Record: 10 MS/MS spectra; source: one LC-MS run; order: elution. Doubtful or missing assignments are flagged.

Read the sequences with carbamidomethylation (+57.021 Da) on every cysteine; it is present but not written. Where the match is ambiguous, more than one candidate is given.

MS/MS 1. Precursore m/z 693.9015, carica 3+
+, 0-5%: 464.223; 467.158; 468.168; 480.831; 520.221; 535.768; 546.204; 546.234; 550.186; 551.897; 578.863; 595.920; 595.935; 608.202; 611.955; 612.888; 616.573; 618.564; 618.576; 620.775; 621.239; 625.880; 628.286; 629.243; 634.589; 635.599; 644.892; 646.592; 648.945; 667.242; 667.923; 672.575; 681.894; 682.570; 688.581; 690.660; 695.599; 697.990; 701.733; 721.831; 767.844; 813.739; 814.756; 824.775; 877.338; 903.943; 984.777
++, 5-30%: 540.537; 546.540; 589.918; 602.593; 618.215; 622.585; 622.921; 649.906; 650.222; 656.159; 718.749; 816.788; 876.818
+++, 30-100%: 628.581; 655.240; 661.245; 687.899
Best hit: unknown

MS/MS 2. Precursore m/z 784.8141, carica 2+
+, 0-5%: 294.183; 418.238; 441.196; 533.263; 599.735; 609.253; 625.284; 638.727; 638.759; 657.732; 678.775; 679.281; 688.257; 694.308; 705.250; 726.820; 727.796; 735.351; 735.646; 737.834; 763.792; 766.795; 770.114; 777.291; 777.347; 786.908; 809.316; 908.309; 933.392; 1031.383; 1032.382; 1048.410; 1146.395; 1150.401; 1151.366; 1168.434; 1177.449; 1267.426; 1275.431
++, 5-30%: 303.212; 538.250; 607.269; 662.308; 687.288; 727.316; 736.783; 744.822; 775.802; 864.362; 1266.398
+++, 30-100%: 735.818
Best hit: PPVEDS[Phospho]SDEDDKR (95%)
Mods: phosphorylation on S6; Explained intensity: 80%; Organism: Homo sapiens
Labelled peaks: b3 (294.183) | y2 (303.212) | y3 (418.238) | PVED internal (441.196) | y4 (533.263) | b5 (538.250) | b6-H3PO4 (607.269) | y11-H3PO4 2+ (638.759) | y5 (662.308) | y12-H3PO4 2+ (687.288) | b7-H3PO4 (694.308) | b6 (705.250) | parent-H3PO4 2+ (735.818) | parent-H2O 2+ (775.802) | y6 (777.347) | b8-H3PO4 (809.316) | y7 (864.362) | y8-H3PO4 (933.392) | y8 (1031.383) | y9-H3PO4 (1048.410) | y9 (1146.395) | b10 (1151.366) | b11-H3PO4 (1168.434) | y10-H3PO4 (1177.449) | b11 (1266.398) | y10 (1275.431)

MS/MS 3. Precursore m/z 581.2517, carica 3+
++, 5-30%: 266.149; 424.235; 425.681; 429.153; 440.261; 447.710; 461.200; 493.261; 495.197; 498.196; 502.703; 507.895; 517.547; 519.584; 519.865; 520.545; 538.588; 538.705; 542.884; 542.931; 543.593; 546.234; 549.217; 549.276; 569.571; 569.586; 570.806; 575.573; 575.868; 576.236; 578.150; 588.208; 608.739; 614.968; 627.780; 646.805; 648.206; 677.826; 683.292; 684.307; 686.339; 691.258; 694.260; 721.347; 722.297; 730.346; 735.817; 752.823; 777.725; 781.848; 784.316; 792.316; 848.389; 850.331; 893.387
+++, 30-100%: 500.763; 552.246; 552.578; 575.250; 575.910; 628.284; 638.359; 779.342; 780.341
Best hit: SPSSESS[Phospho]PQHPTPPAR (65%); alternatively SPSSES[Phospho]SPQHPTPPAR (30%)
These differ only in where the modification sits.
Organism: Homo sapiens
Labelled peaks, taking the likeliest candidate: PPA internal (266.149) | y4 (440.261) | y9 2+ (500.763) | b11-H3PO4 2+ (552.246) | parent-H2O 3+ (575.250) | parent-NH3 3+ (575.573) | parent-NH3 3+ isotope (575.910) | y11 2+ (627.780) | y6 (638.359) | y12-H2O 2+ (683.292) | b13-H2O 2+ (691.258) | y14-H3PO4 2+ (730.346) | y13 2+ (735.817) | y14 2+ (779.342) | b15 2+ (784.316)

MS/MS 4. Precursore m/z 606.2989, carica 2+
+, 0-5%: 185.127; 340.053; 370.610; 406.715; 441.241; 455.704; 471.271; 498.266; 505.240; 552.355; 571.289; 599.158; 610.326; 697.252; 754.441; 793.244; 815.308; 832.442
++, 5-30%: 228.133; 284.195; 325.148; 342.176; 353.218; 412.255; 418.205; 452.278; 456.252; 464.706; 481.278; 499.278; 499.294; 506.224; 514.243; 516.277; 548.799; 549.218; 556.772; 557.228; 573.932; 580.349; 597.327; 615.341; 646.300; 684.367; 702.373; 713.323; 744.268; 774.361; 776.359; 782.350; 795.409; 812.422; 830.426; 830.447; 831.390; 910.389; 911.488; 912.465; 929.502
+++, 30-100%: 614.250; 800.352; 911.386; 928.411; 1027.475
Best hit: AIVQSVGVSS[Phospho]GK (65%); alternatively AIVQSVGVS[Phospho]SGK (30%)
These differ only in where the modification sits.
Organism: Homo sapiens
Labelled peaks, taking the likeliest candidate: b2 (185.127) | VQ internal (228.133) | b3 (284.195) | b4 (412.255) | y9-H2O 2+ (455.704) | y9 2+ (464.706) | b5-H2O (481.278) | b5 (499.294) | y10-H2O 2+ (505.240) | y10 2+ (514.243) | y6-H3PO4 (516.277) | y5 (557.228) | b6-H2O (580.349) | y6 (614.250) | y7-H3PO4 (615.341) | y8-H3PO4 (702.373) | y7 (713.323) | b8 (754.441) | y8-H2O (782.350) | y8 (800.352) | y9-H3PO4 (830.426) | y9-H2O (910.389) | y9-NH3 (911.386) | y9 (928.411) | y10-H3PO4 (929.502) | y10 (1027.475)

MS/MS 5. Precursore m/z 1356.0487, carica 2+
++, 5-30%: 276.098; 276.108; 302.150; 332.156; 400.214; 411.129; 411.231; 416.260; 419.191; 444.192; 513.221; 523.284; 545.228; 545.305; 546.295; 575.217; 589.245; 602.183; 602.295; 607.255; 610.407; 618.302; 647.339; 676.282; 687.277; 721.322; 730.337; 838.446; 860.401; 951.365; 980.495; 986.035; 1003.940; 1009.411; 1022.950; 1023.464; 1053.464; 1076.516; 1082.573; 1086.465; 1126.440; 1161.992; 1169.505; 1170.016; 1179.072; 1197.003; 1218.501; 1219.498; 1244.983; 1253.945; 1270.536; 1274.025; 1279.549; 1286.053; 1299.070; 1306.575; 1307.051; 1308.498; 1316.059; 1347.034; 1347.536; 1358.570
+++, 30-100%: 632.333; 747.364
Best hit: GSMPAYSGNNMDKSDS[Phospho]ELN[Deamidated]SEVAAR (90%)
Mods: phosphorylation on S16 and deamidation on N19; Explained intensity: 56%; Organism: Homo sapiens
Labelled peaks: b3 (276.098) | y4 (416.260) | PAYS internal (419.191) | b5 (444.192) | y5 (545.305) | b6-H2O (589.245) | b6 (607.255) | y6 (632.333) | b7-H2O (676.282) | y7-NH3 (730.337) | y7 (747.364) | y19-H3PO4 2+ (1003.940) | y18 2+ (1009.411) | y22-H3PO4 2+ (1169.505) | y22-H3PO4 2+ isotope (1170.016) | y22 2+ (1218.501) | parent-H3PO4 2+ (1307.051) | parent-H2O 2+ (1347.034) | parent-NH3 2+ (1347.536) | y12 (1358.570)

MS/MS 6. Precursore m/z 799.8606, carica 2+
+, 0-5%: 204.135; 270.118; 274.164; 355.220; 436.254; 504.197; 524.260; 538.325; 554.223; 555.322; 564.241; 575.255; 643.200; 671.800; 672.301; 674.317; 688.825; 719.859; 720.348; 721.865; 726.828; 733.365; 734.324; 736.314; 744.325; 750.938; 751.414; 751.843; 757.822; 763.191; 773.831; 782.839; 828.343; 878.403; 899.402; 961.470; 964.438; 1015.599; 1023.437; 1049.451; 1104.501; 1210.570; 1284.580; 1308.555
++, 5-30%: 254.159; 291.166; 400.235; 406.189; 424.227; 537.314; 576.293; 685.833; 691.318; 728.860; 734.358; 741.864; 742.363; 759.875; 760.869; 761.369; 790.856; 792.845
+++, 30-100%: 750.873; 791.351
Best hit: RPTS[Phospho]ISWDGLDSGK (60%); alternatively RPT[Phospho]SISWDGLDSGK (25%); alternatively RPTSIS[Phospho]WDGLDSGK (10%)
These differ only in where the modification sits.
Organism: Homo sapiens
Labelled peaks, taking the likeliest candidate: y2 (204.135) | b2 (254.159) | y3 (291.166) | y4 (406.189) | b4-H3PO4 (424.227) | b4-H2O (504.197) | b5-H3PO4 (537.314) | y6 (576.293) | y7 (691.318) | parent-H3PO4 2+ (750.873) | parent-H2O 2+ (790.856) | parent-NH3 2+ (791.351) | y9 (964.438) | b8 (1023.437) | b11-H3PO4 (1210.570) | b11 (1308.555)

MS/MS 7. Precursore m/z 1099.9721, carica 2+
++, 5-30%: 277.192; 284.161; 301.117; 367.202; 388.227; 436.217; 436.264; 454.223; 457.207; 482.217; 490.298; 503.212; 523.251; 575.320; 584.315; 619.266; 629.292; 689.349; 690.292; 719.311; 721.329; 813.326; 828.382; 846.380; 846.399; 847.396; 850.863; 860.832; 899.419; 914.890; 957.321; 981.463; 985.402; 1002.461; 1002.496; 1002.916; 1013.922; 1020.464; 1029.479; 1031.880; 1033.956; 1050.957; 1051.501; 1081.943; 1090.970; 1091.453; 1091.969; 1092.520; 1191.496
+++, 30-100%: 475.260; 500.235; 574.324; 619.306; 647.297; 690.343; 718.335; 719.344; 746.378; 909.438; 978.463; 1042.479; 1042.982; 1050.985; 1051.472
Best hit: PVSTDFAQYNS[Phospho]YGDVSGGVR (99%)
Mods: phosphorylation on S11; Explained intensity: 50%; Organism: Homo sapiens
Labelled peaks: b3 (284.161) | b4-H2O (367.202) | y4 (388.227) | y5 (475.260) | b5-H2O (482.217) | b5 (500.235) | y6 (574.324) | a6 (619.306) | b6-H2O (629.292) | b6 (647.297) | y7 (689.349) | a7 (690.343) | b7 (718.335) | y8 (746.378) | b8-H2O (828.382) | b8 (846.399) | y9 (909.438) | y10-H3PO4 (978.463) | y19-H3PO4 2+ (1002.461) | parent-H3PO4 2+ (1050.985) | parent-H2O 2+ (1090.970) | parent-NH3 2+ (1091.453) | y11-H3PO4 (1092.520)

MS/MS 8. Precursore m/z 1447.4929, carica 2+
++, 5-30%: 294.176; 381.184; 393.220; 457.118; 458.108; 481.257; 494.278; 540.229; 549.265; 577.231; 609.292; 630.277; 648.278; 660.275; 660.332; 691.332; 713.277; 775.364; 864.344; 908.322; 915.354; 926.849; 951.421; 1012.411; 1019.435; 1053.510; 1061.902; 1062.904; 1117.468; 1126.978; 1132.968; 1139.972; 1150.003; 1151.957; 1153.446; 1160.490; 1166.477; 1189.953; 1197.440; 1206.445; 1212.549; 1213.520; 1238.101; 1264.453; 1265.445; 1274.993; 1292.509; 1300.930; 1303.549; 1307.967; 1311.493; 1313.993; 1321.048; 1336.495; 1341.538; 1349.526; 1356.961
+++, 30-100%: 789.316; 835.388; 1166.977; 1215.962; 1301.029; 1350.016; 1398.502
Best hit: GQT[Phospho]PLT[Phospho]EGS[Phospho]EDLDGHS[Phospho]DPEESFAR (75%)
Labelled peaks: y3 (393.220) | b5 (577.231) | y5 (609.292) | b6-H3PO4 (660.275) | b7-H3PO4 (789.316) | y7 (835.388) | y16-H3PO4 2+ (926.849) | y9-H3PO4 (1019.435) | y11-H3PO4 (1213.520) | y21 2+ (1264.453) | y11 (1311.493) | parent-H3PO4 2+ (1398.502)

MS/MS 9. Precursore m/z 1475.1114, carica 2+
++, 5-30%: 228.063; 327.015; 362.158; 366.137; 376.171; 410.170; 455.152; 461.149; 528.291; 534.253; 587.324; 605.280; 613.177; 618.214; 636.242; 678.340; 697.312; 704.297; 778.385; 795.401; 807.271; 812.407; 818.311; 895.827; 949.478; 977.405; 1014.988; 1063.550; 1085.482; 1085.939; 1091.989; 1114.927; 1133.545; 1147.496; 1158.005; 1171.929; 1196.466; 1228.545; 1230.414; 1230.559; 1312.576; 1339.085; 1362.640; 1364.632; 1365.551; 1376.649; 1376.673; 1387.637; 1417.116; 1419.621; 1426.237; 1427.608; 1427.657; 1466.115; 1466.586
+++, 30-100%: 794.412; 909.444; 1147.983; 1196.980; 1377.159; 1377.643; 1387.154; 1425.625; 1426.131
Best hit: ELAITDSEHS[Phospho]DAEVSCTDN[Deamidated]GTFNLSR (55%)
Labelled peaks: y7 (794.412) | y8 (909.444) | b25-H3PO4 2+ (1339.085) | parent-H3PO4 2+ (1426.131) | parent-H2O 2+ (1466.115) | parent-NH3 2+ (1466.586)

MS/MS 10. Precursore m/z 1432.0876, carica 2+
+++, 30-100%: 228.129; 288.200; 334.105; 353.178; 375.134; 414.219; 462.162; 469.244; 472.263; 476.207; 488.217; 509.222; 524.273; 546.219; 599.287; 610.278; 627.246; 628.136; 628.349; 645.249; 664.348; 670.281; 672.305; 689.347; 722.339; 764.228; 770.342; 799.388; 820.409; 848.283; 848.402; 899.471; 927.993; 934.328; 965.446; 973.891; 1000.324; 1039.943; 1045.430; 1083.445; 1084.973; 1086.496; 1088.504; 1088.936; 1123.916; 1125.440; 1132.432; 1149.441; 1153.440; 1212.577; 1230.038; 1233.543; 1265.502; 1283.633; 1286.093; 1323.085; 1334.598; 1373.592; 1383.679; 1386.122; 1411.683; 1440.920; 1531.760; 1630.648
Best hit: GMEGLISPTEAM[Oxidation]GNSNGASS[Phospho]SCPGWLR with an M+1 precursor (15%); alternatively GMEGLISPTEAM[Oxidation]GNSNGASSS[Phospho]CPGWLR with an M+1 precursor (15%); alternatively GMEGLISPTEAM[Oxidation]GNSNGAS[Phospho]SSCPGWLR with an M+1 precursor (10%)
These differ only in where the modification sits.
Labelled peaks, taking the likeliest candidate: y2 (288.200) | b4 (375.134) | b5 (488.217) | y5 (628.349) | b11 (1086.496) | b12 (1233.543)

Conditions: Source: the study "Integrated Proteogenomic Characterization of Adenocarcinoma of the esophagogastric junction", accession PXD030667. The analysed material came from Homo sapiens. The sample was digested using trypsin. These spectra were measured on autoflex.